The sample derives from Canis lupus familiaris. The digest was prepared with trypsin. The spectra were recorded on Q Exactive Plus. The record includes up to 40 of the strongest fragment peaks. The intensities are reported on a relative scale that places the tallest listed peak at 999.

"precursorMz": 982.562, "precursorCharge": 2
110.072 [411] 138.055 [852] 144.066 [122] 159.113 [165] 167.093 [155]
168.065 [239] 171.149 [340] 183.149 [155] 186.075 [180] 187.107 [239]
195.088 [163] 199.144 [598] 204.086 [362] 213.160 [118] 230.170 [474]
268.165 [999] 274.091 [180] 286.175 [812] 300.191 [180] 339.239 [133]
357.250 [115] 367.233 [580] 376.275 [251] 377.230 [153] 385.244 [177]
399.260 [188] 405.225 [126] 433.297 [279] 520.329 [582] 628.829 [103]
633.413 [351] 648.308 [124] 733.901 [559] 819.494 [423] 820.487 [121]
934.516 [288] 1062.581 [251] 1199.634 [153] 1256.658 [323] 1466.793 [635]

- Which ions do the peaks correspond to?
  imm. H at 110.07, VS-CO internal at 159.11, GH-CO internal at 167.09, a_2+ at 171.15, VS internal at 187.11, GH internal at 195.09, b_2+ at 199.14, VL internal at 213.16, cleaved tag at 230.17, b_3-H2O+ at 268.17, b_3+ at 286.18, SVL internal at 300.19, a_4+ at 357.25, b_4-H2O+ at 367.23, y_1+ at 376.28, b_4+ at 385.24, VSVL internal at 399.26, PIGH internal at 405.23, y_2+ at 433.30, y_3+ at 520.33, y_9++ at 628.83, y_4+ at 633.41, PIGHQD internal at 648.31, y_11++ at 733.90, y_5+ at 819.49, y_6+ at 934.52, y_7+ at 1062.58, y_8+ at 1199.63, y_9+ at 1256.66, y_11+ at 1466.79

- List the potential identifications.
  VVSVLPIGHQDWLSGK(+229.16) (0.99)